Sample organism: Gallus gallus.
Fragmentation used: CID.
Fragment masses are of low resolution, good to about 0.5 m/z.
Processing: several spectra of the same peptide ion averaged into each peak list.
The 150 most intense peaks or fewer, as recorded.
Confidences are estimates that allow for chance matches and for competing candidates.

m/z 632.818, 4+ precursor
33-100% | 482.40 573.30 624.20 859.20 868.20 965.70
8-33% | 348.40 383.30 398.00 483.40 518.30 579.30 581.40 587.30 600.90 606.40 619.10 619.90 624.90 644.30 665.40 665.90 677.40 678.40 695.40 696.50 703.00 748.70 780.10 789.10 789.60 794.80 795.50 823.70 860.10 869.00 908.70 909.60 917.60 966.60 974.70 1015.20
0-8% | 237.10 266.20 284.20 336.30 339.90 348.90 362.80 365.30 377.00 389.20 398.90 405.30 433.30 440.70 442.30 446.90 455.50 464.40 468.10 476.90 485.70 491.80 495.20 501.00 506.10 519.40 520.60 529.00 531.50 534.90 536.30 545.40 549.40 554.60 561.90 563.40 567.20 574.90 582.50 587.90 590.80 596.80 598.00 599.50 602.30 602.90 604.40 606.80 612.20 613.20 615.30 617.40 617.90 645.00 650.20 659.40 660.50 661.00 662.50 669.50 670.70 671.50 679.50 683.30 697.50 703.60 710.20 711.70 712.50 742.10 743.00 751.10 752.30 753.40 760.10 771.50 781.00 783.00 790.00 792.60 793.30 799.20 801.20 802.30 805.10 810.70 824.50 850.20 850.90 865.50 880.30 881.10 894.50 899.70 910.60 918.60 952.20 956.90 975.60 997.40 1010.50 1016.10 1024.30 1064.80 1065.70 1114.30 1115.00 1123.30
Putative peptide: E(pyro)GVHLPHMSHFTYTDVNVVVHK (99%)
Mods: cyclisation to pyroglutamate on E1
Calculated monoisotopic mass: 2527.2430 Da
Share of listed intensity explained: 36%
Bond coverage: 11 of 21
Order not fixed by the main ion series: E1-H4, H7-M8, H10-D15, H21-K22
Peak annotations: y2 (284.20), y6++ (348.40), y3 (383.30), y7++ (398.00), b4 (405.30), y4 (482.40), y4 M+1 (483.40), b5 (518.30), b5 M+1 (519.40), b15+++ (579.30), y5 (581.40), y5 M+1 (582.50), b6 (615.30), b11-H2O++ (619.10), y6 (695.40), y6 M+1 (696.50), y13++ (780.10), y14++ (823.70), b15-H2O++ (859.20), b15++ (868.20), b16-H2O++ (908.70), b16++ (917.60), b17-H2O++ (965.70), b17++ (974.70), b18-H2O++ (1015.20)